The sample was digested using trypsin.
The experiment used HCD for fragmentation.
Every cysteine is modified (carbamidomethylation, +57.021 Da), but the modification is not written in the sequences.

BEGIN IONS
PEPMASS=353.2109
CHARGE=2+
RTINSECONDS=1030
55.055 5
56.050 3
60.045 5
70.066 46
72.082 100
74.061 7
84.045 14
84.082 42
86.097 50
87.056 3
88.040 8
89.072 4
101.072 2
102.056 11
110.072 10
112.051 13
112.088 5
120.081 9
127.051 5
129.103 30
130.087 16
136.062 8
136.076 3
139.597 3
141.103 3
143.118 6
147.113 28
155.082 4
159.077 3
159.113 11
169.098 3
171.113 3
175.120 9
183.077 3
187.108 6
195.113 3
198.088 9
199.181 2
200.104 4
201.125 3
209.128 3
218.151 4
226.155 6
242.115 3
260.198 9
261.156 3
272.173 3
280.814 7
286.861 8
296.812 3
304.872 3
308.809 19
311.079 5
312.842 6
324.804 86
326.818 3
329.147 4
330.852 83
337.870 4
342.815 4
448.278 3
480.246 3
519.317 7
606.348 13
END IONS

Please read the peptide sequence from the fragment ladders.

The uncharged mass of the precursor at m/z 353.2109 (2+) is 704.407 Da.

y series, C-terminal residue first, counted from water plus a proton (19.018):
y1 147.113: +128.095 = K
y2 260.198: +113.085 = L/I
y4 448.278: +188.080 = a mass that would fit G + M, or S + T
y5 519.317: +71.039 = A
y6 606.348: +87.031 = S
Mass difference, last y ion to MH+: 99.07 = V

These steps get as far as VSA[gap 188.080]LK, leaving the gaps open. Read L as L or I.

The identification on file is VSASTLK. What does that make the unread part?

The gap of 188.080 is ST, calculated 188.080.
Whole peptide: calculated 704.407 Da, measured 704.407.

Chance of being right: 0.95
Assignments: 60.045: immonium S; 72.082: immonium V; 74.061: immonium T; 84.082: immonium K-NH3; 86.097: immonium L/I; 129.103: y1-H2O; 130.087: y1-NH3; 147.113: y1; 159.113: a2; 169.098: b2-H2O; 187.108: b2; 260.198: y2; 448.278: y4; 519.317: y5; 606.348: y6